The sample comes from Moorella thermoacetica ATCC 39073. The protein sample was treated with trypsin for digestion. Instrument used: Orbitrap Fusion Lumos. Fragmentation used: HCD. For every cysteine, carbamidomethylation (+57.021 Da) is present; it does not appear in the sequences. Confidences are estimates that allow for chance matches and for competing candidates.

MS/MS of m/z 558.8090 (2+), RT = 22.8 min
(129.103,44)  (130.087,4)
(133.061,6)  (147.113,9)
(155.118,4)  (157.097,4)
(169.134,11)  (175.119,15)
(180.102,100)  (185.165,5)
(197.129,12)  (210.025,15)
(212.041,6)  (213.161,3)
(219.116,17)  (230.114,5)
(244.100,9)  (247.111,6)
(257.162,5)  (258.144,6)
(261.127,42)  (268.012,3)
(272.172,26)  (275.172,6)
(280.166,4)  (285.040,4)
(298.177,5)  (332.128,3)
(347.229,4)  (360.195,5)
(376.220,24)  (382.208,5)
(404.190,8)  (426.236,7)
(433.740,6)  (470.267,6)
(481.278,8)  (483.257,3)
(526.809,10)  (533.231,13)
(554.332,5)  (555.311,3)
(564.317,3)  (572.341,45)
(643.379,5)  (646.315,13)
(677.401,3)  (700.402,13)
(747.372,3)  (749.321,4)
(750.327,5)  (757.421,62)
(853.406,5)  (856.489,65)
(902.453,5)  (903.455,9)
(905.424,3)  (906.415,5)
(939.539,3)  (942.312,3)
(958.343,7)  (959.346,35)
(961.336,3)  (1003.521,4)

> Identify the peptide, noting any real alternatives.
{"IM(+15.99)VGGAPVTQK": "firm"}

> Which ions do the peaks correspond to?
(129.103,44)[y1-H2O]  (130.087,4)[y1-NH3]
(133.061,6)[?]  (147.113,9)[y1]
(155.118,4)[?]  (157.097,4)[?]
(169.134,11)[?]  (175.119,15)[?]
(180.102,100)[?]  (185.165,5)[?]
(197.129,12)[b2-CH4SO]  (210.025,15)[?]
(212.041,6)[?]  (213.161,3)[?]
(219.116,17)[?]  (230.114,5)[?]
(244.100,9)[?]  (247.111,6)[?]
(257.162,5)[y2-H2O]  (258.144,6)[y2-NH3]
(261.127,42)[b2]  (268.012,3)[?]
(272.172,26)[?]  (275.172,6)[y2]
(280.166,4)[internal PVT-H2O]  (285.040,4)[?]
(298.177,5)[internal PVT]  (332.128,3)[?]
(347.229,4)[?]  (360.195,5)[b3]
(376.220,24)[y3]  (382.208,5)[?]
(404.190,8)[?]  (426.236,7)[internal PVTQ]
(433.740,6)[?]  (470.267,6)[?]
(481.278,8)[b6-CH4SO]  (483.257,3)[?]
(526.809,10)[precursor-CH4SO²⁺]  (533.231,13)[?]
(554.332,5)[y5-H2O]  (555.311,3)[y5-NH3]
(564.317,3)[?]  (572.341,45)[y5]
(643.379,5)[y6]  (646.315,13)[?]
(677.401,3)[b8-CH4SO]  (700.402,13)[y7]
(747.372,3)[?]  (749.321,4)[?]
(750.327,5)[?]  (757.421,62)[y8]
(853.406,5)[?]  (856.489,65)[y9]
(902.453,5)[?]  (903.455,9)[?]
(905.424,3)[?]  (906.415,5)[?]
(939.539,3)[?]  (942.312,3)[?]
(958.343,7)[?]  (959.346,35)[?]
(961.336,3)[?]  (1003.521,4)[y10]

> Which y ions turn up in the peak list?
y1, y2, y3, y5, y6, y7, y8, y9 and y10.

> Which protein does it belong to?
Corrinoid methyltransferase, Methanosarcina species (Moth_2116, Q2RGN1), residues 172 to 182 (other genes whose proteins hold it: 1).